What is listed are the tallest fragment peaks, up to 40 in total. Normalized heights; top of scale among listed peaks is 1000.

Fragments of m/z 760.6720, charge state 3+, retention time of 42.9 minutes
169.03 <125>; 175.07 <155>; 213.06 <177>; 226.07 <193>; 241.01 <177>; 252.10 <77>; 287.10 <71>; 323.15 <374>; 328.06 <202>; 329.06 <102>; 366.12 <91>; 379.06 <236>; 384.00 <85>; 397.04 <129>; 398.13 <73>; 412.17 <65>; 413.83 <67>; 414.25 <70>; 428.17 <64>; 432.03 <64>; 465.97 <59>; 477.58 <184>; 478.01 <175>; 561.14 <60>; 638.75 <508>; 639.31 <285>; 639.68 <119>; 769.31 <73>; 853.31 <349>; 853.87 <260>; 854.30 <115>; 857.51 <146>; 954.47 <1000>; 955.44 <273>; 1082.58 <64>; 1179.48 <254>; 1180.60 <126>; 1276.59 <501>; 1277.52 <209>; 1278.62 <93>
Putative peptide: C(pyrocam)PSSC(cam)PATC(cam)PPKPPTC(cam)APGVR
Confidence: 75%
Competing matches: none
Ion assignments:
175.07 y1+
428.17 y4+
857.51 y8+
954.47 y9+
478.01 y9++
1082.58 y10+
1179.48 y11+
1276.59 y12+
638.75 y12++
769.31 y14++
853.31 y16++
241.01 b2+
328.06 b3+
397.04 b4-H2O+
213.06 a2+
955.44 y9+ M+1
1180.60 y11+ M+1
1277.52 y12+ M+1

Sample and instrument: Enzyme used for proteolysis: trypsin. Precursor fragmentation: HCD. Expect fragment mass errors of up to 0.5 m/z.